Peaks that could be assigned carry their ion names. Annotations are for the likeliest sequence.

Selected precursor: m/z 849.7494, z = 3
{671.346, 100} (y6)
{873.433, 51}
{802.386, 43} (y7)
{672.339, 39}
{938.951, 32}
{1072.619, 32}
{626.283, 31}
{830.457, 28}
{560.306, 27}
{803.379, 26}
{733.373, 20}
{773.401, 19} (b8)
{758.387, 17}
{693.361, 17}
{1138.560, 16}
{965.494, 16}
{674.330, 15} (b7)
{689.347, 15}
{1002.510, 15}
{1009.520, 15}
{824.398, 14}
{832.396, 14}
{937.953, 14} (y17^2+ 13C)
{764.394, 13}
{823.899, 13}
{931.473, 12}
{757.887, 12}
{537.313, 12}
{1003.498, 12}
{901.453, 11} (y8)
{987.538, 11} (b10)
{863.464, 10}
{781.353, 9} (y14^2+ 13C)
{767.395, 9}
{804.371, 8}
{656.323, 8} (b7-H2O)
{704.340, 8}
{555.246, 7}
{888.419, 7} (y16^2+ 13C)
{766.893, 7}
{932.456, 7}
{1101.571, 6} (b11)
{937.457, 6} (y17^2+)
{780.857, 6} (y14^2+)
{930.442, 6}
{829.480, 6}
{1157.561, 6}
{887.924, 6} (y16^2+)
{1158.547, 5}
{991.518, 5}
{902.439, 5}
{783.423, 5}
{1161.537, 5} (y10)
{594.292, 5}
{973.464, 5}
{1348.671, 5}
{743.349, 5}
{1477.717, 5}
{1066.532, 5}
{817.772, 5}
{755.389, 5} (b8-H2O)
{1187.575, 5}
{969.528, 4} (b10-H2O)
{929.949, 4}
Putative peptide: TTDVTGVVTLNEGVEMVMPGDNIR (prob. 90%)
PTMs: none
Elemental formula: C106H179N29O39S2
Mass error: -3.6 ppm
Matched intensity: 30%
Cleavages seen: 8 of 23
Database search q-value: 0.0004
Neutral mass: 2546.226 Da

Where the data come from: The enzyme used for digestion was trypsin. Instrument: LTQ Orbitrap Velos (fragmentation by CID).